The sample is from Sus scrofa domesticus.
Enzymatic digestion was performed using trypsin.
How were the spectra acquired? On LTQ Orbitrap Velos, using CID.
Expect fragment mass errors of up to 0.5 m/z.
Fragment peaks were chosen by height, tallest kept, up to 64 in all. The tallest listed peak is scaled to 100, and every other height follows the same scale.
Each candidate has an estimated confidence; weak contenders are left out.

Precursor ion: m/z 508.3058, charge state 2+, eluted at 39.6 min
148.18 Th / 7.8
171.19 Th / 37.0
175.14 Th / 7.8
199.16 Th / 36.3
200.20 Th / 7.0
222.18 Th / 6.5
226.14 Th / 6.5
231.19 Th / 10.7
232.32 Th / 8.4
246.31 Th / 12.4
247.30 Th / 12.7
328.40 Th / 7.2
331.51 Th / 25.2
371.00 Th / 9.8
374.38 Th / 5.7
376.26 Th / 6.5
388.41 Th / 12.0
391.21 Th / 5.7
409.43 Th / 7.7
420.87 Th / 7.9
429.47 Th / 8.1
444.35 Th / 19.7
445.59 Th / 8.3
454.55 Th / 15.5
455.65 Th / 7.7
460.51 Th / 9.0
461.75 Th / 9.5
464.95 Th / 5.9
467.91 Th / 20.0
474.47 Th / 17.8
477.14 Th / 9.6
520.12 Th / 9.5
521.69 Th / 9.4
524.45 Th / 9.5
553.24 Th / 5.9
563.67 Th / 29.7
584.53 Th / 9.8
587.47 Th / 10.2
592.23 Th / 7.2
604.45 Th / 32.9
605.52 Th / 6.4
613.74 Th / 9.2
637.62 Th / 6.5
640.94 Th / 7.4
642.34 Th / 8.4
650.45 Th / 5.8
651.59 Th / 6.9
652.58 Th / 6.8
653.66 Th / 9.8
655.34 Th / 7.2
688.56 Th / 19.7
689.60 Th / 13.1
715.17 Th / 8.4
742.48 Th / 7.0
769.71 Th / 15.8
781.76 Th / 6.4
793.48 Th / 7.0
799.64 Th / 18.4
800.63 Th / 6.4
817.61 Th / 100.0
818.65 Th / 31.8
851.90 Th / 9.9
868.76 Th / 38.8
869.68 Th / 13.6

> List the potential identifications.
VVETLKVVE
How sure: 99%

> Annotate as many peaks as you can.
ion	m/z
y1	148.18
a2	171.19
b2	199.16
y2	247.30
y7(2+)	409.43
b4	429.47
y4	474.47
b5-H2O	524.45
y5	587.47
y6	688.56
b7	769.71
y7	817.61
y7 iso1	818.65
b8	868.76
b8 iso1	869.68

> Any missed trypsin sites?
1, after K6.

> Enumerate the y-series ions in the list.
y1, y2, y4, y5, y6 and y7.